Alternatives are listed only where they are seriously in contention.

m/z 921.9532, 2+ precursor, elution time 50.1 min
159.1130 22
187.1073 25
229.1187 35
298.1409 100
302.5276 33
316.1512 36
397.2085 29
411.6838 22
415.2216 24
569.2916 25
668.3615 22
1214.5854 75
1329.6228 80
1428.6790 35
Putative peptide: VESVVDN[Deamidated]GSSVTVTYTGK (0.80)
Observed mass: 1841.892 Da
Peak assignments:
* 187.1073 = y2-NH3
* 229.1187 = b2
* 298.1409 = b3-H2O
* 316.1512 = b3
* 397.2085 = b4-H2O
* 415.2216 = b4
* 569.2916 = y5
* 668.3615 = y6
* 1214.5854 = y12
* 1329.6228 = y13
* 1428.6790 = y14

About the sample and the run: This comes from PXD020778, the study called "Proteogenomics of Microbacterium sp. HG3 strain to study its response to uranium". Sample: Microbacterium sp. Recorded for this sample: strain: HG3. For digestion, trypsin was used. Measured on Q Exactive HF.